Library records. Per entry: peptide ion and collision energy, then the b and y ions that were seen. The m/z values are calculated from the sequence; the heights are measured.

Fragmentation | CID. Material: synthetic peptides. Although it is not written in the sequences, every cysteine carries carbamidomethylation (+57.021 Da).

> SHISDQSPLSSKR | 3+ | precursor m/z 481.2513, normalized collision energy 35
(152.111, 6) <y2 2+>; (175.119, 33) <y1>; (225.098, 274) <b2>; (239.143, 8) <y4 2+>; (270.624, 2) <b5 2+>;
(295.685, 4) <y5 2+>; (303.214, 15) <y2>; (334.654, 48) <b6 2+>; (338.182, 146) <b3>; (344.211, 378) <y6 2+>;
(378.170, 32) <b7 2+>; (387.727, 72) <y7 2+>; (390.246, 39) <y3>; (425.214, 20) <b4>; (426.696, 38) <b8 2+>;
(451.756, 208) <y8 2+>; (477.278, 56) <y4>; (509.270, 38) <y9 2+>; (526.754, 8) <b10 2+>; (540.241, 129) <b5>;
(552.786, 463) <y10 2+>; (590.362, 60) <y5>; (609.328, 1000) <y11 2+>; (634.318, 4) <b12 2+>; (668.300, 87) <b6>;
(677.857, 2) <y12 2+>; (687.415, 251) <y6>; (755.332, 137) <b7>; (774.447, 37) <y7>; (852.385, 1) <b8>;
(902.505, 2) <y8>; (965.469, 5) <b9>; (1017.532, 1) <y9>; (1052.501, 1) <b10>; (1104.564, 1) <y10>;
(1139.533, 1) <b11>

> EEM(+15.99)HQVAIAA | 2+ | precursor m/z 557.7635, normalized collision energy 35
(161.092, 41) <y2>; (259.092, 1) <b2>; (274.176, 30) <y3>; (336.126, 1) <b5 2+>; (345.213, 31) <y4>;
(355.203, 3) <y7 2+>; (406.128, 2) <b3>; (421.179, 60) <b7 2+>; (428.721, 374) <y8 2+>; (444.282, 12) <y5>;
(477.721, 480) <b8 2+>; (493.242, 5) <y9 2+>; (513.240, 1000) <b9 2+>; (543.187, 8) <b4>; (572.340, 2) <y6>;
(671.245, 7) <b5>; (709.399, 2) <y7>; (770.314, 49) <b6>; (841.351, 107) <b7>; (856.435, 6) <y8>;
(954.435, 342) <b8>; (1025.472, 4) <b9>

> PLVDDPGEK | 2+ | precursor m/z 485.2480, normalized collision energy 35
(147.113, 3) <y1>; (211.144, 140) <b2>; (273.132, 1) <y5 2+>; (276.155, 2) <y2>; (310.213, 43) <b3>;
(333.177, 5) <y3>; (380.180, 6) <y7 2+>; (425.239, 57) <b4>; (430.230, 1000) <y4>; (436.722, 3) <y8 2+>;
(540.266, 783) <b5>; (545.257, 44) <y5>; (637.319, 1) <b6>; (660.284, 100) <y6>; (694.341, 3) <b7>;
(759.352, 423) <y7>; (823.383, 20) <b8>; (872.436, 47) <y8>

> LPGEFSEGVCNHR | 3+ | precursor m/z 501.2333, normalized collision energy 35
(175.119, 25) <y1>; (211.144, 50) <b2>; (213.614, 7) <y3 2+>; (268.166, 6) <b3>; (293.629, 43) <y4 2+>;
(312.178, 16) <y2>; (343.164, 14) <y5 2+>; (371.674, 132) <y6 2+>; (397.208, 36) <b4>; (426.221, 41) <y3>;
(436.196, 27) <y7 2+>; (479.712, 91) <y8 2+>; (544.277, 13) <b5>; (553.246, 131) <y9 2+>; (586.251, 164) <y4>;
(617.767, 34) <y10 2+>; (631.309, 13) <b6>; (646.278, 904) <y11 2+>; (664.290, 22) <b12 2+>; (685.320, 17) <y5>;
(694.804, 1000) <y12 2+>; (742.341, 41) <y6>; (760.351, 27) <b7>; (817.373, 54) <b8>; (871.384, 8) <y7>;
(916.441, 14) <b9>; (958.416, 3) <y8>; (1076.472, 1) <b10>; (1105.484, 3) <y9>; (1190.515, 2) <b11>

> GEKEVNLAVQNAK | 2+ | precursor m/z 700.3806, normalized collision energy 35
(218.150, 16) <y2>; (315.166, 92) <b3>; (329.164, 2) <b6 2+>; (332.193, 98) <y3>; (372.224, 3) <y7 2+>;
(421.224, 1) <b8 2+>; (429.246, 2) <y8 2+>; (444.209, 273) <b4>; (460.251, 236) <y4>; (543.277, 315) <b5>;
(543.301, 315) <y10 2+>; (559.320, 432) <y5>; (607.349, 958) <y11 2+>; (627.328, 55) <b12 2+>; (630.357, 724) <y6>;
(657.320, 97) <b6>; (671.870, 29) <y12 2+>; (743.441, 373) <y7>; (770.404, 234) <b7>; (841.441, 220) <b8>;
(857.484, 1000) <y8>; (940.510, 298) <b9>; (956.552, 809) <y9>; (1068.568, 148) <b10>; (1085.595, 616) <y10>;
(1182.611, 54) <b11>; (1213.690, 27) <y11>; (1253.648, 90) <b12>

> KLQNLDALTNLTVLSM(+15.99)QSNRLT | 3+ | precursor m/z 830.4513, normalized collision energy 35
(233.150, 3) <y2>; (242.186, 7) <b2>; (252.150, 1) <y4 2+>; (299.190, 2) <b5 2+>; (370.245, 9) <b3>;
(389.251, 40) <y3>; (392.222, 1) <b7 2+>; (433.213, 4) <y7 2+>; (476.729, 7) <y8 2+>; (484.288, 6) <b4>;
(499.287, 9) <b9 2+>; (503.294, 36) <y4>; (533.271, 9) <y9 2+>; (556.309, 14) <b10 2+>; (590.326, 52) <y5>;
(597.372, 21) <b5>; (612.851, 38) <b11 2+>; (633.330, 21) <y11 2+>; (663.375, 64) <b12 2+>; (712.909, 105) <b13 2+>;
(718.384, 55) <y6>; (769.451, 253) <b14 2+>; (783.436, 30) <b7>; (797.417, 55) <y14 2+>; (812.967, 230) <b15 2+>;
(853.959, 11) <y15 2+>; (865.420, 29) <y7>; (886.485, 74) <b16 2+>; (889.477, 4) <y16 2+>; (896.520, 29) <b8>;
(950.514, 127) <b17 2+>; (952.452, 82) <y8>; (994.030, 161) <b18 2+>; (997.568, 24) <b9>; (1003.533, 24) <y18 2+>;
(1051.052, 228) <b19 2+>; (1060.554, 6) <y19 2+>; (1065.536, 49) <y9>; (1111.611, 20) <b10>; (1124.584, 5) <y20 2+>;
(1129.102, 1000) <b20 2+>; (1164.604, 18) <y10>; (1181.126, 18) <y21 2+>; (1185.644, 52) <b21 2+>; (1224.695, 18) <b11>;
(1265.652, 5) <y11>; (1325.742, 14) <b12>; (1378.736, 1) <y12>; (1424.811, 28) <b13>; (1492.779, 2) <y13>;
(1537.895, 14) <b14>; (1624.927, 3) <b15>; (1771.962, 1) <b16>

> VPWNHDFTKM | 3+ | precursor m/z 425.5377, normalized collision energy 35
(150.058, 57) <y1>; (190.104, 2) <y3 2+>; (197.128, 107) <b2>; (278.153, 21) <y2>; (317.658, 53) <b5 2+>;
(321.152, 14) <y5 2+>; (375.172, 108) <b6 2+>; (379.201, 64) <y3>; (383.208, 51) <b3>; (389.681, 96) <y6 2+>;
(446.703, 16) <y7 2+>; (448.706, 15) <b7 2+>; (497.251, 19) <b4>; (526.269, 83) <y4>; (539.742, 739) <y8 2+>;
(563.277, 123) <b9 2+>; (588.269, 1000) <y9 2+>; (634.310, 16) <b5>; (641.296, 56) <y5>; (749.337, 4) <b6>;
(778.355, 9) <y6>; (892.398, 2) <y7>; (896.405, 5) <b7>; (997.453, 4) <b8>; (1078.477, 1) <y8>

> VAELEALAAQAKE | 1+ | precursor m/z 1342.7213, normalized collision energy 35
(413.239, 76) <b4>; (475.251, 48) <y4>; (542.282, 57) <b5>; (546.288, 364) <y5>; (613.319, 180) <b6>;
(617.325, 370) <y6>; (726.403, 416) <b7>; (730.409, 149) <y7>; (797.440, 833) <b8>; (801.446, 334) <y8>;
(868.477, 702) <b9>; (930.489, 74) <y9>; (996.536, 458) <b10>; (1043.573, 225) <y10>; (1067.573, 1000) <b11>;
(1172.616, 149) <y11>; (1195.668, 232) <b12>; (1243.653, 30) <y12>